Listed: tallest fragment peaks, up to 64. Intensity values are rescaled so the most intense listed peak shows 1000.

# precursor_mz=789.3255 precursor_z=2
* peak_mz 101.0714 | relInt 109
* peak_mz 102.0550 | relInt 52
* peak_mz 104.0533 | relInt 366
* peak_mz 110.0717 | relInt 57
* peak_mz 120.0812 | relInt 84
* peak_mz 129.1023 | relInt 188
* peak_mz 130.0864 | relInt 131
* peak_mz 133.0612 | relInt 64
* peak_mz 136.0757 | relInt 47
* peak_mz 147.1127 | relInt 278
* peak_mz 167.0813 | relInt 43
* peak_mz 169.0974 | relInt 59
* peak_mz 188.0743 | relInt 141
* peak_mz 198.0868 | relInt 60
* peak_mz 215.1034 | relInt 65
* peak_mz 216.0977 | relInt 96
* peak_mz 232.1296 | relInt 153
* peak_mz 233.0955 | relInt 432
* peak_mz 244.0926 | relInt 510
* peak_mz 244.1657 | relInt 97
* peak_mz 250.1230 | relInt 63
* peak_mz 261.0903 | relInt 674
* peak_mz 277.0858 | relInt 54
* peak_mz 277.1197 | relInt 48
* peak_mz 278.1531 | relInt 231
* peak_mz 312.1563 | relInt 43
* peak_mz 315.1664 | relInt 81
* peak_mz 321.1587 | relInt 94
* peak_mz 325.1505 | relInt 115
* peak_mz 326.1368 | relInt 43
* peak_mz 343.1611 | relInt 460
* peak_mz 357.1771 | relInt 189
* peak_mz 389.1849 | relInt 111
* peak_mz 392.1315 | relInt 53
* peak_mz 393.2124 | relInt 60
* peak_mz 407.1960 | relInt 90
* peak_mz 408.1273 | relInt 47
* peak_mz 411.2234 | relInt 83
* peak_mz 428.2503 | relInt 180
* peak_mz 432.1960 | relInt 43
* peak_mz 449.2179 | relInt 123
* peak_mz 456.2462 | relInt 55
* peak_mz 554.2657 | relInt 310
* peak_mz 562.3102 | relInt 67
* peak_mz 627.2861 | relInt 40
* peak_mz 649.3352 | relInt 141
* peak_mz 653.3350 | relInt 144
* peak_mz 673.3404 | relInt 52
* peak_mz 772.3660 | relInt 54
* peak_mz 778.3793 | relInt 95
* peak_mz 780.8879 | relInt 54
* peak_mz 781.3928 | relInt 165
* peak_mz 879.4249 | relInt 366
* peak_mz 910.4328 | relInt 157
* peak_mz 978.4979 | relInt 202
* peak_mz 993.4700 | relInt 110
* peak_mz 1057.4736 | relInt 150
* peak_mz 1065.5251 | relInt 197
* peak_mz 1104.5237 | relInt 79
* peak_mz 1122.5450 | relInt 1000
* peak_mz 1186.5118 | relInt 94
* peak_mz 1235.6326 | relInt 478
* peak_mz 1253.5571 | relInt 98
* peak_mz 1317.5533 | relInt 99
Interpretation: MEMEM[Oxidation]EQVFEMK [99%]
Mods: oxidation on M5
Elemental formula: C65H104N14O23S4
Mass error: +5.2 ppm
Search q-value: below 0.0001
Source protein: Septin-7 (Septin7, O55131)
Protein's organism: Mus musculus
Precursor neutral mass: 1576.636 Da
What each peak is:
147.1127: y1+
278.1531: y2+
407.1960: y3+
554.2657: y4+
653.3350: y5+
781.3928: y6+
910.4328: y7+
1057.4736: y8+
1186.5118: y9+
1317.5533: y10+
261.0903: b2+
392.1315: b3+
129.1023: y1-H2O+
130.0864: y1-NH3+
389.1849: y3-H2O+
993.4700: y8-CH4SO+
1253.5571: y10-CH4SO+
233.0955: a2+
357.1771: int EQV
408.1273: int MEM[Oxidation]
101.0714: immonium Q
102.0550: immonium E
104.0533: immonium M
120.0812: immonium F

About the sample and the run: Organism of origin: Mus musculus. Proteins were digested with trypsin. Precursors were fragmented using HCD; instrument: Q Exactive HF.